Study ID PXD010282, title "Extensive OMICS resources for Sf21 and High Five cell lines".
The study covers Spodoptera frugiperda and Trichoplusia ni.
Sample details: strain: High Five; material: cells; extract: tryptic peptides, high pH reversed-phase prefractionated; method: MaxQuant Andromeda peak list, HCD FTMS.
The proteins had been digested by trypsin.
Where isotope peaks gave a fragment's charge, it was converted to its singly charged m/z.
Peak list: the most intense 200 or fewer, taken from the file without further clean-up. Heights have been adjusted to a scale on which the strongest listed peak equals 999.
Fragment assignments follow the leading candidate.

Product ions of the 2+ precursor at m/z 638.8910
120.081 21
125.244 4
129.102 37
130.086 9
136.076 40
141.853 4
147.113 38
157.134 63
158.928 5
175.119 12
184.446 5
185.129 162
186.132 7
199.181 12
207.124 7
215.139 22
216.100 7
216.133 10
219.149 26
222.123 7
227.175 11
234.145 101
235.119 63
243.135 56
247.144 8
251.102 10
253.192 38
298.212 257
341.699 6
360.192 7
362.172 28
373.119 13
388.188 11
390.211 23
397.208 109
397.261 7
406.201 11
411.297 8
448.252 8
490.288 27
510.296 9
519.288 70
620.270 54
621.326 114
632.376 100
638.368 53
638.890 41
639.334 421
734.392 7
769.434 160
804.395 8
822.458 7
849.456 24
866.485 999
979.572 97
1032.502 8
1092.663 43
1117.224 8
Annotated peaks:
175.119	y1
448.252	y4
519.288	y5
632.376	y6
769.434	y7
866.485	y8
979.572	y9
490.288	y9^2
1092.663	y10
185.129	b2
298.212	b3
411.297	b4
360.192	y3-17
849.456	y8-17
157.134	a2
638.890	parent^2
199.181	int(LL-28)
207.124	int(PH-28)
227.175	int(LL)
235.119	int(PH)
186.132	b2 isotope
Likeliest peptide: ALLLPHLAATTR
Match probability: 99%
Not ruled out: -
Modified residues: none
Formula: C58H101N17O15
Theoretical neutral mass: 1275.7663 Da
Mass error: +0.9 ppm
Matched intensity: 62%
Cleavages seen: 8 of 11